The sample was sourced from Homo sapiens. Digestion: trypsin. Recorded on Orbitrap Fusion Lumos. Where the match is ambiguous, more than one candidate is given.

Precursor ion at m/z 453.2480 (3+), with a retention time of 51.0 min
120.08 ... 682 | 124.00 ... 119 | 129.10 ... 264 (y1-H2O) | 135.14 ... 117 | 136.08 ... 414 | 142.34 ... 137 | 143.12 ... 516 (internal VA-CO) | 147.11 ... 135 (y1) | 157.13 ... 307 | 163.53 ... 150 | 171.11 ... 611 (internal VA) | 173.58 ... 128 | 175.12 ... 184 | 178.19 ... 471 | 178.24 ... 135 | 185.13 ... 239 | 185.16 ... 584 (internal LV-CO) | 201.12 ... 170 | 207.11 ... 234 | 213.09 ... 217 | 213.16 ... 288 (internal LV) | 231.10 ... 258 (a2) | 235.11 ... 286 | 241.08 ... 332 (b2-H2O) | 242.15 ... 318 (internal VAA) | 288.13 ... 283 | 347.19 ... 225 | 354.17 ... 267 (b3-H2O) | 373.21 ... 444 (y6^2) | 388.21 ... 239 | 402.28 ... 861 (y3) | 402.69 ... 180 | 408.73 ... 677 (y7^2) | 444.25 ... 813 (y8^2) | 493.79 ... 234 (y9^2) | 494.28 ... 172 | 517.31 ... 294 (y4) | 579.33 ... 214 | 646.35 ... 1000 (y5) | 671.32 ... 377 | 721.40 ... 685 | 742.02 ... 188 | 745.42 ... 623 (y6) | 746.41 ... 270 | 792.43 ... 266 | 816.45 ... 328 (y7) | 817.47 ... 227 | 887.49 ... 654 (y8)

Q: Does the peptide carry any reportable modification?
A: No, nothing to report.

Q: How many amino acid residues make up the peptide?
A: 12 amino acid residues.

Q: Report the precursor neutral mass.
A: Subtract 1.00728 from the m/z and multiply the result by 3: 1356.722 Da.

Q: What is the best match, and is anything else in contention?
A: EELVAAVEDVRK
Conf.: almost certain
Could also be: none found

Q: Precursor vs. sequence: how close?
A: Theory gives m/z 453.2489; the error is then -2.0 ppm.

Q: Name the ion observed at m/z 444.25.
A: The identity of the m/z 444.25 peak is y8^2: the last 8 residues (AAVEDVRK), charge 2+.

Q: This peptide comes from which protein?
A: Catenin alpha-1 (CTNNA1, P35221), residues 88 to 99 (not unique: other genes encoding it, 1).